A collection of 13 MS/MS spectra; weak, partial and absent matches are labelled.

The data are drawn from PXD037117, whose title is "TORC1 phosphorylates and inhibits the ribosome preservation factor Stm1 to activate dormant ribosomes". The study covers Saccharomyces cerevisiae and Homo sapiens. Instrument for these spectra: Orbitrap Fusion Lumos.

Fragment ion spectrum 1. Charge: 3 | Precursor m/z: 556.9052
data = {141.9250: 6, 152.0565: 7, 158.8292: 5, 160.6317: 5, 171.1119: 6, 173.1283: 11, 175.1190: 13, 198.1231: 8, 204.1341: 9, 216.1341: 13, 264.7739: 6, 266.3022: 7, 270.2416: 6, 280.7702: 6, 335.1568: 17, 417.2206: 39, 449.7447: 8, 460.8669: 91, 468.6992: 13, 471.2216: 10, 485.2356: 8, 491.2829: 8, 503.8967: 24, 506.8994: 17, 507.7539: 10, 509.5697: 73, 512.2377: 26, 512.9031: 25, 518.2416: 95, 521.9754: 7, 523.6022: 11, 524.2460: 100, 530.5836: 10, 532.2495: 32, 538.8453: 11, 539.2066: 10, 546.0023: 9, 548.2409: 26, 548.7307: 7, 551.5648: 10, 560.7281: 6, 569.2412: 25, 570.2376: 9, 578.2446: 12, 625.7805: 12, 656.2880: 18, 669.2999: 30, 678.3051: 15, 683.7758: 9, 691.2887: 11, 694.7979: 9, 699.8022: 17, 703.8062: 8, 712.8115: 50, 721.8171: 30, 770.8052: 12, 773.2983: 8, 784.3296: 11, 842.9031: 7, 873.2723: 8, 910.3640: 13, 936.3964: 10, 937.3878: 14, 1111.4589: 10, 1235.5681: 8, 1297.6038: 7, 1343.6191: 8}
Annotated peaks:
y1 175.12
y4 417.22
y5 532.25
y6 669.30
y6 2+ 335.16
y7 784.33
y12 2+ 683.78
y14 2+ 770.81
b2 216.13
b10 2+ 569.24
y11-H3PO4 2+ 578.24
y13-H3PO4 2+ 678.31
y14-H3PO4 2+ 721.82
b2-H2O 198.12
b10-NH3 2+ 560.73
precursor-H3PO4 3+ 524.25
Sequences that fit:
  KSSISNTS[+79.9663]DHDGANR | 45%
  KSSIS[+79.9663]NTSDHDGANR | 30%
  KSSISNT[+79.9663]SDHDGANR | 20%
Too few site-determining ions to place the modification firmly.

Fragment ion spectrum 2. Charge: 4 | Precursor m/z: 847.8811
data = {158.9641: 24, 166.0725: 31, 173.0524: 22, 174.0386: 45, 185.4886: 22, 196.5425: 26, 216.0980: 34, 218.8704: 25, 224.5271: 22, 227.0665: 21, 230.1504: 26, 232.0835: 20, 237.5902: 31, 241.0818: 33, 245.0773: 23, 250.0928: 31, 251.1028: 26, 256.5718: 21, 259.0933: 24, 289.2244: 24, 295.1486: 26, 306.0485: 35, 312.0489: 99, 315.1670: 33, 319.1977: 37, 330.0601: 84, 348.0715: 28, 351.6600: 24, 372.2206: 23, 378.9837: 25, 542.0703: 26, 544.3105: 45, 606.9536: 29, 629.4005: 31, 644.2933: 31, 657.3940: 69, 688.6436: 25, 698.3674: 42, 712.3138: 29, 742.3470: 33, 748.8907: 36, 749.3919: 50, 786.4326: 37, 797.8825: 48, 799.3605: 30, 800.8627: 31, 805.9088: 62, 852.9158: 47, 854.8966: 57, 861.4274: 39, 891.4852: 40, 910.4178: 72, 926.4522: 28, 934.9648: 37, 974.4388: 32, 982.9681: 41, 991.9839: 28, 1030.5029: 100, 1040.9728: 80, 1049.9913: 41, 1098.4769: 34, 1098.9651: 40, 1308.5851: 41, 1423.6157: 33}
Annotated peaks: no assignments
Sequences that fit: none found

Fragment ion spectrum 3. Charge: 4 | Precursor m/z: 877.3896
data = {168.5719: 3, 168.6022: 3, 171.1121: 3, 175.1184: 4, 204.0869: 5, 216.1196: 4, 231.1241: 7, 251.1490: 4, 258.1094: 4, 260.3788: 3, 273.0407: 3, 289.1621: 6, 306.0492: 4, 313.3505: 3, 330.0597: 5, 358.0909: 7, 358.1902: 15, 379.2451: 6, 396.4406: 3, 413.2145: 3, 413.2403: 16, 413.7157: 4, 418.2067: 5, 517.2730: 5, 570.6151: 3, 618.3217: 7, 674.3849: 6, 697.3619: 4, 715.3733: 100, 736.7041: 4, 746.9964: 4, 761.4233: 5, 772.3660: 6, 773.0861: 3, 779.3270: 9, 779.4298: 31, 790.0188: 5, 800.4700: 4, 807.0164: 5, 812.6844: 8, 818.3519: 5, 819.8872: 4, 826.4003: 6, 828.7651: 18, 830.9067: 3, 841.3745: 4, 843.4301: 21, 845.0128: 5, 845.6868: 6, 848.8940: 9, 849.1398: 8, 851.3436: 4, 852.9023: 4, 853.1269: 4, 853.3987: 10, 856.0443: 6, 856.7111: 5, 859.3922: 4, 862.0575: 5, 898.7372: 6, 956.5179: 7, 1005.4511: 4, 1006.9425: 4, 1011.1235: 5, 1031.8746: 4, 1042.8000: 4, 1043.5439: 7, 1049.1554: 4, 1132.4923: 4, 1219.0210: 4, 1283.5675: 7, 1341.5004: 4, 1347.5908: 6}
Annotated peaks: no assignments
Sequences that fit: unknown

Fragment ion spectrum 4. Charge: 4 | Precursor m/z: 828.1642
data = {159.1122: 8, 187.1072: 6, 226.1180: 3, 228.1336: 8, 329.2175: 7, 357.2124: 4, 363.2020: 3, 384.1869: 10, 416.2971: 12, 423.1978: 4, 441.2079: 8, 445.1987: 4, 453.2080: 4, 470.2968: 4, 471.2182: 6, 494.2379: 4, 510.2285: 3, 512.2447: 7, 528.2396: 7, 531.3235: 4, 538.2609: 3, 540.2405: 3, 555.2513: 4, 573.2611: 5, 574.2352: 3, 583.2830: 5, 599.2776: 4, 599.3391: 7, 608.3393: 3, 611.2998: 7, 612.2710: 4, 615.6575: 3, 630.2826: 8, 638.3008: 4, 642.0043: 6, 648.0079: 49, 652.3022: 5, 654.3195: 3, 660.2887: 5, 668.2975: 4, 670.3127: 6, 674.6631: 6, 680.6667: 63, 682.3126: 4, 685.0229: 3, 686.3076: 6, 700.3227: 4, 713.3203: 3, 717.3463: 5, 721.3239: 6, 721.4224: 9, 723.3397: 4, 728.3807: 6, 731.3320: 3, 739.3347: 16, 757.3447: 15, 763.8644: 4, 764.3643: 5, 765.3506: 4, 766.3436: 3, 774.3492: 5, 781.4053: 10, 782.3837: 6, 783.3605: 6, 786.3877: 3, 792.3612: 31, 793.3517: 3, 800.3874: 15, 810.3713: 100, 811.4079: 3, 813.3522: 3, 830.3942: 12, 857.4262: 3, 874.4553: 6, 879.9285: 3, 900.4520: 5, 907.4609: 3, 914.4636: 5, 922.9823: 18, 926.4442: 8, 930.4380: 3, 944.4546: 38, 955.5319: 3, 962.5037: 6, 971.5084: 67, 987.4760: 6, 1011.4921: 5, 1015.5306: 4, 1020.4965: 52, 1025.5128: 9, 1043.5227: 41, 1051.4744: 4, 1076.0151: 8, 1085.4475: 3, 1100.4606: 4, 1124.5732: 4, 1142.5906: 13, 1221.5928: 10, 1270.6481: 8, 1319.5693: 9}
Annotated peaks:
y3 416.30
y4 531.32
y11 1319.57
y11 2+ 660.29
y15 2+ 830.39
y16 2+ 879.93
y19 2+ 1020.50
y19 3+ 680.67
b2 187.11
b4 357.21
b5 470.30
b6 599.34
b7 728.38
b9 944.45
b10 1043.52
b11 1142.59
b12 1270.65
y8-H3PO4 900.45
y9-H3PO4 987.48
y11-H3PO4 1221.59
y11-H3PO4 2+ 611.30
y13-H2O 2+ 764.36
y15-H3PO4 2+ 781.41
y17-H3PO4 2+ 874.46
y18-H3PO4 2+ 922.98
y19-H3PO4 2+ 971.51
y19-H2O 2+ 1011.49
y20-NH3 2+ 1076.02
b3-H2O 226.12
b9-H2O 926.44
b10-H2O 1025.51
b11-H2O 1124.57
a2 159.11
a4 329.22
a10 1015.53
int(VQ) 228.13
int(ETDV) 445.20
Sequences that fit:
  VSGILEETDVVQPPSVGGILPHSGS[+79.9663]QDDLRK | 80%
  VSGILEETDVVQPPSVGGILPHS[+79.9663]GSQDDLRK | 20%
Too few site-determining ions to place the modification firmly.

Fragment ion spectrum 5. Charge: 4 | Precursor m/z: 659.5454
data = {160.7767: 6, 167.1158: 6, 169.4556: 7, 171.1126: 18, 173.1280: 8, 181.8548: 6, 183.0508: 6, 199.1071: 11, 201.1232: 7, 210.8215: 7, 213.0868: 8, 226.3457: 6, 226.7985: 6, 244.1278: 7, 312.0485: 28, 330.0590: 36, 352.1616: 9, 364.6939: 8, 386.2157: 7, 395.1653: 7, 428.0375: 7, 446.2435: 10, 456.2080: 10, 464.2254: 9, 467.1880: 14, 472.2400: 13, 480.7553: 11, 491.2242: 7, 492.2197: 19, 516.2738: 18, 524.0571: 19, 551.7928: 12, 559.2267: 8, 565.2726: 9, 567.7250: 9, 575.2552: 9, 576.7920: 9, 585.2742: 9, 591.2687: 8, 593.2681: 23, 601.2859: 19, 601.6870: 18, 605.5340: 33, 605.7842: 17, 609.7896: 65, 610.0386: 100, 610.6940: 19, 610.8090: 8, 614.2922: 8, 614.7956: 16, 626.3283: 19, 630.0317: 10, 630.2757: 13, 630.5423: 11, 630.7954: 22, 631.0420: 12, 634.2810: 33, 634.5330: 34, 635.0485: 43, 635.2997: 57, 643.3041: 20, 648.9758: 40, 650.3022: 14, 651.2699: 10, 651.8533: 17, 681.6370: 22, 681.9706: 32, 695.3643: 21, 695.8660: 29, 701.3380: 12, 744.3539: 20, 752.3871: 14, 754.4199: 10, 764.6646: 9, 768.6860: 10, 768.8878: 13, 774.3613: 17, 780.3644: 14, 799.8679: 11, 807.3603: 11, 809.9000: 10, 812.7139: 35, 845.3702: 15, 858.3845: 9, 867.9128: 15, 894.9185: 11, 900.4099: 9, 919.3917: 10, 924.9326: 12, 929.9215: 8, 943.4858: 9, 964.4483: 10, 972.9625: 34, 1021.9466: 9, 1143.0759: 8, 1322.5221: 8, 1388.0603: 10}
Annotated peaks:
y5 626.33
y6 754.42
y7 2+ 446.24
y13 2+ 744.35
y18 2+ 1021.95
y18 3+ 681.64
y22 3+ 845.37
y22 4+ 634.28
b2 199.11
b4 456.21
b5 593.27
b8 919.39
b12 1322.52
y8-H3PO4 2+ 480.76
y9-H3PO4 2+ 516.27
y10-H3PO4 2+ 551.79
y12-H3PO4 2+ 651.85
y13-H3PO4 2+ 695.36
y14-H3PO4 2+ 752.39
y15-H3PO4 2+ 809.90
y18-H3PO4 2+ 972.96
b5-H2O 575.26
a2 171.11
a5 565.27
precursor-H3PO4 4+ 635.05
int(GFF) 352.16
int(EQH) 395.17
int(PEQH) 492.22
y22 4+ M+1 634.53
precursor-H3PO4 4+ M+1 635.30
y18 3+ M+1 681.97
y13-H3PO4 2+ M+1 695.87
Sequences that fit:
  TPEQHPNDDNSSLAAS[+79.9663]HKGFFQK | 99%
Molecular formula: C110H164N33O41P | Theoretical neutral mass: 2634.1500 Da

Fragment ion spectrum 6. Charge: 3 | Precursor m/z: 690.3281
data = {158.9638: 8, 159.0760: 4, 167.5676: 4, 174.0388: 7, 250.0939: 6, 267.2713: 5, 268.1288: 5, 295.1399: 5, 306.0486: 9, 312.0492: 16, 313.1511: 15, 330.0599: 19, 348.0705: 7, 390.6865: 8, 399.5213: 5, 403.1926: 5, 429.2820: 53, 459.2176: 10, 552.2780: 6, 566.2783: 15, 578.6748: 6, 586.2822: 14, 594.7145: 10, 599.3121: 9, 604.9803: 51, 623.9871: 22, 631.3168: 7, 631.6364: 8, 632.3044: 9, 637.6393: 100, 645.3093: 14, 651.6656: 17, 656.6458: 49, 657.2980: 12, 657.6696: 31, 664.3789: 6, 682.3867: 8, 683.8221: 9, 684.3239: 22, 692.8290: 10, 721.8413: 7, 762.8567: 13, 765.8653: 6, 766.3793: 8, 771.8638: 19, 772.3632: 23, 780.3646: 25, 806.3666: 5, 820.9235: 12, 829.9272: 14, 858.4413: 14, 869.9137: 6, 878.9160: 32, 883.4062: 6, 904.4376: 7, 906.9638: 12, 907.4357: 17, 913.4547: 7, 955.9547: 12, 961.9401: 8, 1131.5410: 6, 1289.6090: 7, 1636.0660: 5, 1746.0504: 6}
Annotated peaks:
y4 429.28
y7 780.36
y7 2+ 390.69
y8 2+ 459.22
y13 2+ 765.87
y15 2+ 878.92
y16 2+ 907.44
y17 2+ 955.95
y17 3+ 637.64
y18 3+ 656.65
b2 159.08
b4 313.15
b8 766.38
b12 1289.61
b12 2+ 645.31
b18 2+ 961.94
y7-H3PO4 682.39
y15-H3PO4 2+ 829.93
y15-H2O 2+ 869.91
y16-H3PO4 2+ 858.44
y17-H3PO4 2+ 906.96
b4-H2O 295.14
b15-H3PO4 2+ 771.86
precursor-H3PO4 3+ 657.67
precursor-H2O 3+ 684.32
b15-H3PO4 2+ M+1 772.36
Sequences that fit:
  TGPGPEINKEEHPSS[+79.9663]PGKK | 90%
  TGPGPEINKEEHPS[+79.9663]SPGKK | 5%
Too few site-determining ions to place the modification firmly.
Molecular formula: C85H138N25O33P | Theoretical neutral mass: 2067.9626 Da

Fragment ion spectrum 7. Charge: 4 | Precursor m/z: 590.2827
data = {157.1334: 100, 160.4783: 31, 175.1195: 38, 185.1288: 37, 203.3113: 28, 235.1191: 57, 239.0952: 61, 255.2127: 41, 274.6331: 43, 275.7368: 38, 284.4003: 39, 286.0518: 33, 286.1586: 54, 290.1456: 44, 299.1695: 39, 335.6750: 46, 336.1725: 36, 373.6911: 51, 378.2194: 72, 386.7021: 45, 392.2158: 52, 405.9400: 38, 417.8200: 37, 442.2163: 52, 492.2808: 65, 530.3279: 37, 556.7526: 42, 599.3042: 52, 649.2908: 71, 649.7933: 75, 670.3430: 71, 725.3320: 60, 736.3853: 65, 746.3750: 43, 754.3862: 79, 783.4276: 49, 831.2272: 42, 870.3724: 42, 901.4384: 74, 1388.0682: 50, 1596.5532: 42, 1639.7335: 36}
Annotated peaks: no assignments
Sequences that fit: unassigned

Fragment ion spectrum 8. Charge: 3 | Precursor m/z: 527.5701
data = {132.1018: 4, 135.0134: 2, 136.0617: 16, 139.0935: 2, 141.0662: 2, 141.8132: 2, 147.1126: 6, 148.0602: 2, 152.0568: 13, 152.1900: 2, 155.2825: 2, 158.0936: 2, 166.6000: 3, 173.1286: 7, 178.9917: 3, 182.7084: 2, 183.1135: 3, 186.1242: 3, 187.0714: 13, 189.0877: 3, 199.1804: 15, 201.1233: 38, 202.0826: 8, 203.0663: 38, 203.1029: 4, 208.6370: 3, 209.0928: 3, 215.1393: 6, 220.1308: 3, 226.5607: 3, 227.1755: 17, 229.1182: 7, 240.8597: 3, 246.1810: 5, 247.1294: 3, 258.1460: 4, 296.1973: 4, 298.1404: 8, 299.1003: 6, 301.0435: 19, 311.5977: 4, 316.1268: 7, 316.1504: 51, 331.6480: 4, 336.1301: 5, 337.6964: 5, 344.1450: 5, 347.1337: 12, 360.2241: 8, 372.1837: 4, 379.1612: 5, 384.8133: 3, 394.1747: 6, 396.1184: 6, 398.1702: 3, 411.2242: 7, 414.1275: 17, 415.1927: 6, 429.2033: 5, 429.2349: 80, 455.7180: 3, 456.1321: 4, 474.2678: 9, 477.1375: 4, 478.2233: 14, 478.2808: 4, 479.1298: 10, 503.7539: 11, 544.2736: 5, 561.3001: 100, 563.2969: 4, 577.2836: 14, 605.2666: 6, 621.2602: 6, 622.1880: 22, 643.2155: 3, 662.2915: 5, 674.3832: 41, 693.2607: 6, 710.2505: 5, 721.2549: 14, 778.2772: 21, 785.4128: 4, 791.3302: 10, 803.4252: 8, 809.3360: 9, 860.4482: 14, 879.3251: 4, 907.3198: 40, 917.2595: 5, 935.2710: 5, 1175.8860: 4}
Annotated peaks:
y1 147.11
y2 246.18
y3 360.22
y4 474.27
y5 561.30
y6 674.38
y6 2+ 337.70
y7 803.43
y8 860.45
b2 189.09
b5 622.19
b5 2+ 311.60
b6 721.25
b7 778.28
b8 907.32
y5-NH3 544.27
y7-H2O 785.41
b8-H3PO4 809.34
a6 693.26
a8 879.33
int(SNN) 316.13
int(SNNV) 415.19
int(ISNN) 429.20
Sequences that fit:
  STT[+79.9663]HDVGEISNNVK | 55%
  S[+79.9663]TTHDVGEISNNVK | 35%
  ST[+79.9663]THDVGEISNNVK | 10%
Too few site-determining ions to place the modification firmly.

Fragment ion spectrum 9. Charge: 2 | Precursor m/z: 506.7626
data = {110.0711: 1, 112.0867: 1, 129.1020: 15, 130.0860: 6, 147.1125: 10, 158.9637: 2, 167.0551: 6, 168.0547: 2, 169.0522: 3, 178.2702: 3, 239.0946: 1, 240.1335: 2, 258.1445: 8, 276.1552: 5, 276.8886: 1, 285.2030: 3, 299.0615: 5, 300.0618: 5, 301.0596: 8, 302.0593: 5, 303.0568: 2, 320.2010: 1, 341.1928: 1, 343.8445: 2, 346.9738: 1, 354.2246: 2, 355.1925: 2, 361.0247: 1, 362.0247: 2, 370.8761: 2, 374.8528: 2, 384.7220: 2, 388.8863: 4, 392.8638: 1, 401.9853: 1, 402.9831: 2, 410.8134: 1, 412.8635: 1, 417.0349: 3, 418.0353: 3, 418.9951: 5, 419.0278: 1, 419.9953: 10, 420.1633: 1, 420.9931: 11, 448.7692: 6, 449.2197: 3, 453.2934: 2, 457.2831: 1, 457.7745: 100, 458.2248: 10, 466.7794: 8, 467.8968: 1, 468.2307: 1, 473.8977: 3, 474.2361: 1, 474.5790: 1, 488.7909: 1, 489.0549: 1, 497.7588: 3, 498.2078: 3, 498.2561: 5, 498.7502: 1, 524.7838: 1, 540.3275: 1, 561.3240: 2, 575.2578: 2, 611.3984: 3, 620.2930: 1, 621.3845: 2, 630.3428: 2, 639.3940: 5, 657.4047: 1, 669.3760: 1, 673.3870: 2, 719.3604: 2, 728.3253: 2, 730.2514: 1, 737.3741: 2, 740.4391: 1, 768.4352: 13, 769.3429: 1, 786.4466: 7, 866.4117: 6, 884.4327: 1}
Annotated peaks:
y1 147.11
y2 276.16
y6 728.33
y7 884.43
b2 285.20
b4 457.28
b6 737.37
b7 866.41
y1-H2O 129.10
y1-NH3 130.09
y2-H2O 258.14
y6-H3PO4 630.34
y7-H3PO4 786.45
b6-H3PO4 639.39
b6-H2O 719.36
b6-H3PO4 2+ 320.20
b7-H3PO4 768.44
b7-H3PO4 2+ 384.72
precursor-H3PO4 2+ 457.77
precursor-H2O 2+ 497.76
precursor-NH3 2+ 498.26
imm. R-NH3 112.09
precursor-NH3 2+ M+1 498.75
Sequences that fit:
  KRTAS[+79.9663]LEK | 75%
  KRT[+79.9663]ASLEK | 25%
Too few site-determining ions to place the modification firmly.

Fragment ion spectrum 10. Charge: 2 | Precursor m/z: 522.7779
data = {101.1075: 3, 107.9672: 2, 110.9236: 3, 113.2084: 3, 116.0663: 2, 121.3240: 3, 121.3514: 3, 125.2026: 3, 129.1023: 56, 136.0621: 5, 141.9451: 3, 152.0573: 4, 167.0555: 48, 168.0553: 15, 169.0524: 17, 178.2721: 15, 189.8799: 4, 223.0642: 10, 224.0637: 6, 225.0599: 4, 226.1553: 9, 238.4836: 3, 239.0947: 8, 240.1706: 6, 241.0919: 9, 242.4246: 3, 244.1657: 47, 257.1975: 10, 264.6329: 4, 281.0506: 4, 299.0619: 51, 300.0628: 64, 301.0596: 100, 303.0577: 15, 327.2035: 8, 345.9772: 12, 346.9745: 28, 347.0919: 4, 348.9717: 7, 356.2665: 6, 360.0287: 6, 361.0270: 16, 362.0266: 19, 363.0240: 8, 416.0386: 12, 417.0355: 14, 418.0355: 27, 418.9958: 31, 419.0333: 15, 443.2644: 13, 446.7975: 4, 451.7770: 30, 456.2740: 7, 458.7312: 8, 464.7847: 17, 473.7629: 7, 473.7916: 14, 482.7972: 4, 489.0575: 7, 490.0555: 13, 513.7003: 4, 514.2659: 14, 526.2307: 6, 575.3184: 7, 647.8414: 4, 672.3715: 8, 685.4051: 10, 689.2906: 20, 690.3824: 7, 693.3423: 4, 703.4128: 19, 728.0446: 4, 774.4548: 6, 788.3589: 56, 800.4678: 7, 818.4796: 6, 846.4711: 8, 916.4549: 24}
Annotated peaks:
y2 244.17
y4 526.23
y5 689.29
y6 788.36
y7 916.45
y7 2+ 458.73
b2 257.20
b3 356.27
y1-H2O 129.10
y2-H2O 226.16
y3-H3PO4 327.20
y6-H3PO4 690.38
y7-H3PO4 818.48
b2-NH3 240.17
b6-H3PO4 703.41
b7-H3PO4 800.47
a1 101.11
precursor-H3PO4 2+ 473.79
precursor-NH3 2+ 514.27
Sequences that fit:
  KKVYTT[+79.9663]PK | 90%
  KKVYT[+79.9663]TPK | 10%
Too few site-determining ions to place the modification firmly.
Molecular formula: C45H78N11O15P | Theoretical neutral mass: 1043.5416 Da

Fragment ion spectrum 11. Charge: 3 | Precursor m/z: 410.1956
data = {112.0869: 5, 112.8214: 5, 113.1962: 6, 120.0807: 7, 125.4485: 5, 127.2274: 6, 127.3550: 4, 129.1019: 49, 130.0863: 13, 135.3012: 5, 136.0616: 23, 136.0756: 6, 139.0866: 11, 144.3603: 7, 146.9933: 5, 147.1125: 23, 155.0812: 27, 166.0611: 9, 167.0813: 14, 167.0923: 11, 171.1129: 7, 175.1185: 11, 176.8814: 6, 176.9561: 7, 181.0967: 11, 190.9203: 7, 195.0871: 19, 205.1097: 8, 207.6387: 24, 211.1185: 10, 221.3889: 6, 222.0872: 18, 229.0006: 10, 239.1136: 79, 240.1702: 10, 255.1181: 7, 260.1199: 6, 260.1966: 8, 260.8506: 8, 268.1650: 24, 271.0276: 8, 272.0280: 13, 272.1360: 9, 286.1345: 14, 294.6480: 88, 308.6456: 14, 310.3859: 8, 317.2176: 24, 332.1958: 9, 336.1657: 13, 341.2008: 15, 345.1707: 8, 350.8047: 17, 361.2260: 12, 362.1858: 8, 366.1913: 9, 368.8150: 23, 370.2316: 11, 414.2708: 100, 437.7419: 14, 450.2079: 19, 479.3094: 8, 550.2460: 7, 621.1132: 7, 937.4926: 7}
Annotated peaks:
y1 147.11
y2 260.20
y3 317.22
y4 414.27
y4 2+ 207.64
b2 239.11
b3 336.17
b4 450.21
y1-H2O 129.10
y1-NH3 130.09
y7-H3PO4 2+ 341.20
b5-H3PO4 2+ 260.12
b6-H3PO4 2+ 308.65
a2 211.12
int(PGI) 268.17
Sequences that fit:
  THPNS[+79.9663]PTPGIK | 90%
  THPNSPT[+79.9663]PGIK | 5%
Too few site-determining ions to place the modification firmly.
Molecular formula: C50H82N15O19P | Theoretical neutral mass: 1227.5649 Da

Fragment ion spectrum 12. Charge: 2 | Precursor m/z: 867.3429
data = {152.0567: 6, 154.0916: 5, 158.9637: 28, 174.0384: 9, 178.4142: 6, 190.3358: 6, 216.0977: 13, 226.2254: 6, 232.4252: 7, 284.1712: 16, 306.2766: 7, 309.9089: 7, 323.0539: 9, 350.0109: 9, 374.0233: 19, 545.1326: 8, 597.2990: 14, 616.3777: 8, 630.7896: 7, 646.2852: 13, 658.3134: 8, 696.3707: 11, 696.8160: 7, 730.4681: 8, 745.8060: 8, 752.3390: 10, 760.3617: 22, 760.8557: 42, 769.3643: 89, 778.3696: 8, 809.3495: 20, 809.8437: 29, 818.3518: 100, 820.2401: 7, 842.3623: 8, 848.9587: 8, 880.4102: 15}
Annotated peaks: no assignments
Sequences that fit: unidentified

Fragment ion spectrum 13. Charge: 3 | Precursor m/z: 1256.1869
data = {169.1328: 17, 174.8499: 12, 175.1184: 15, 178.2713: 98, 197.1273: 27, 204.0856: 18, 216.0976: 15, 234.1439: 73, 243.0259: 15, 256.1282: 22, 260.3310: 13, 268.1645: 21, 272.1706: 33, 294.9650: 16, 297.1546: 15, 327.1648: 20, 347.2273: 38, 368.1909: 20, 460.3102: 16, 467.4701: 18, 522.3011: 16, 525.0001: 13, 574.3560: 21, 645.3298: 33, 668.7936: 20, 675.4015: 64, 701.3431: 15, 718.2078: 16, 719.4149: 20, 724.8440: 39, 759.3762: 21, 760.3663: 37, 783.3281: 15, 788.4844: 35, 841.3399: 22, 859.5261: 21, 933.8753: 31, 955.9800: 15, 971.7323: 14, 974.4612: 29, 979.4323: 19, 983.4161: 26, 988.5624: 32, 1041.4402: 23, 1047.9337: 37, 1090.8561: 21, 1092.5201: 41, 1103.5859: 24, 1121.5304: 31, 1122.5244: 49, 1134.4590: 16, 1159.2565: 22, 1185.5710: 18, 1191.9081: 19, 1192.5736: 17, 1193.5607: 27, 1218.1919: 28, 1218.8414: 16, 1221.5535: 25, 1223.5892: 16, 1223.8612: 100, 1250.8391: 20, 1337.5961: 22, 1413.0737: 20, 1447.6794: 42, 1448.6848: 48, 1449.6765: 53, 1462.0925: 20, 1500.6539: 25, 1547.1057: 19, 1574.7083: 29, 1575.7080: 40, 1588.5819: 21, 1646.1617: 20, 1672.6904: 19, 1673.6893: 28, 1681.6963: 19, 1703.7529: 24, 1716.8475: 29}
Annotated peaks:
y2 234.14
y3 347.23
y4 460.31
y5 574.36
y6 675.40
y7 788.48
y8 859.53
y9 988.56
y10 1103.59
y13 1500.65
y15 1672.69
b6 701.34
b8 979.43
b9 1092.52
b10 1221.55
b11 2+ 668.79
b13 2+ 783.33
b16 2+ 933.88
b17 2+ 983.42
b18 2+ 1047.93
y15-H3PO4 1574.71
y16-H3PO4 1703.75
y30-H2O 2+ 1681.70
b28-NH3 2+ 1588.58
a10 1193.56
y15-H3PO4 M+1 1575.71
y15 M+1 1673.69
Sequences that fit:
  KEEEGKDYIEDNDDEGVEGDS[+79.9663]DDDEAITNLISK | 99%
Molecular formula: C150H233N38O73P | Theoretical neutral mass: 3765.5426 Da